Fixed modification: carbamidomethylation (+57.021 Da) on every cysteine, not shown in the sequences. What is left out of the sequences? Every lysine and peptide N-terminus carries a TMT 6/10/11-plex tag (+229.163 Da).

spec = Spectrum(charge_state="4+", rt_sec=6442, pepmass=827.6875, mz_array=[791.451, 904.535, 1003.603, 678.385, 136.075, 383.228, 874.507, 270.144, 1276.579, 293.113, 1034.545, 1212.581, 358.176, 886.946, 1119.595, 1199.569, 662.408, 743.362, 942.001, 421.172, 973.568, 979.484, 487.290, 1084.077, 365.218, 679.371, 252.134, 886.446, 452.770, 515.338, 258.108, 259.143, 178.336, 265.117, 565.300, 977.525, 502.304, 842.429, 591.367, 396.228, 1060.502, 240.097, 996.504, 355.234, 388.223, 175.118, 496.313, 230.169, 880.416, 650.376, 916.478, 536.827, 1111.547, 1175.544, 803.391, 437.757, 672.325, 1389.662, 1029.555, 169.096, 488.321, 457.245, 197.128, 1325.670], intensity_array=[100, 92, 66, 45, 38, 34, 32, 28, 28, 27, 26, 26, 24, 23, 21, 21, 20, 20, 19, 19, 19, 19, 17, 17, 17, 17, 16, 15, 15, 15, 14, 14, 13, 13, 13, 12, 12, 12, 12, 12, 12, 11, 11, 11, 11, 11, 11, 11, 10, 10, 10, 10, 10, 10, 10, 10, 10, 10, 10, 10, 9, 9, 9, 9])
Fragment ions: 136.075 -> Imm-Y; 175.118 -> y1; 230.169 -> whole tag; 252.134 -> internal PAT-H2O; 270.144 -> internal PAT; 383.228 -> internal IPAT; 421.172 -> internal YEQ; 496.313 -> internal PATLI; 515.338 -> b3; 662.408 -> b4; 672.325 -> y6; 743.362 -> y7; 791.451 -> b5; 842.429 -> y8; 886.446 -> y17^2; 886.946 -> y17^2+i; 904.535 -> b6; 996.504 -> y10-CH4SO; 1003.603 -> b7; 1060.502 -> y10; 1212.581 -> y12-CH4SO; 1276.579 -> y12; 1325.670 -> y13-CH4SO; 1389.662 -> y13
Plausible peptides: {"LTAFELVYEQIPATLITDSMVAAAM[+15.9949]AHR": "99%"}
Molecular formula: C145[13C]4H240N35[15N]O44S2; Theoretical neutral mass: 3306.7195 Da; Precursor mass error: +0.4 ppm; Intensity explained: 51%; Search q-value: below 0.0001; Organism: Homo sapiens; Order taken from the database: L1-A3, Y8-I11, P12-L15, T17-D18, S19-M20, A23-H27
Looks chimeric with: NMAEQIIQEIYSQIQSK, charge 3, m/z 827.79; its peaks: 591.367 -> y3; 803.391 -> b5; 916.478 -> b6; 1029.555 -> b7

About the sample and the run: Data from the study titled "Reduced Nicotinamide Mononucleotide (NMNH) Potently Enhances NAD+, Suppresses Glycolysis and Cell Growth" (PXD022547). The sample is from Homo sapiens. Recorded for this sample: material: cultured cells. Cleaved with trypsin. The mass spectrometer used was Orbitrap Fusion Lumos, with HCD as the fragmentation method.